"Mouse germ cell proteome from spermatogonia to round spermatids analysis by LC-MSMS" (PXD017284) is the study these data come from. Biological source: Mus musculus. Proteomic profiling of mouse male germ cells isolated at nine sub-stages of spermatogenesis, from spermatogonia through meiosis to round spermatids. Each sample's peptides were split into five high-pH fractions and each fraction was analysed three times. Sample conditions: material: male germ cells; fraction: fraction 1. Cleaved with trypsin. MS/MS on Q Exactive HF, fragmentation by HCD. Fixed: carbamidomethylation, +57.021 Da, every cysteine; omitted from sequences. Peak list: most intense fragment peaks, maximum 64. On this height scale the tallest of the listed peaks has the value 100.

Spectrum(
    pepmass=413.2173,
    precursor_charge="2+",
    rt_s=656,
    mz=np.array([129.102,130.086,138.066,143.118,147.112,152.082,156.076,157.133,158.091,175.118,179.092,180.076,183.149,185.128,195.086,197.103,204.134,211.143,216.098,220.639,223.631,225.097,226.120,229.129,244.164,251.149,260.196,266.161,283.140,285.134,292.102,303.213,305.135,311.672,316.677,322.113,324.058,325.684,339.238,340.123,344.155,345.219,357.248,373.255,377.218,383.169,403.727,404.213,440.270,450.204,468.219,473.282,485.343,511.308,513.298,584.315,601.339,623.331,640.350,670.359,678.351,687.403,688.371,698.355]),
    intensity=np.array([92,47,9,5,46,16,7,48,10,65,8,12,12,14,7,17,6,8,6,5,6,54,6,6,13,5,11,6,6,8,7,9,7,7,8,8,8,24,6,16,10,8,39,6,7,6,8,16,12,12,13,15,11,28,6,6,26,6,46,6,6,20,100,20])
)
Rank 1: HSQQVAR
Confidence: 99%
Molecular formula: C33H56N14O11; Monoisotopic mass: 824.4253 Da; Mass error: -6.4 ppm; Matched intensity: 30%; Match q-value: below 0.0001; Source protein: Methionine synthase reductase (Mtrr, Q8C1A3); Location: 630-636; Protein's organism: Mus musculus; Measured neutral mass: 824.420 Da; Order not fixed by the main ion series: Q4-A6
What each peak is: y1 at 175.118, y4 at 473.282, y5 at 601.339, y6 at 688.371, b2 at 225.097, y1-NH3 at 158.091, y2-NH3 at 229.129, y5-NH3 at 584.315, y6-H2O at 670.359, a2 at 197.103, precursor-H2O²⁺ at 404.213, internal SQQ at 344.155
Likely co-fragmented peptide: HSDKPLK (2+), giving y1 at 147.112, y2 at 260.196, b3 at 340.123, y3 at 357.248, b4 at 468.219, y4 at 485.343, b6 at 678.351, y6 at 687.403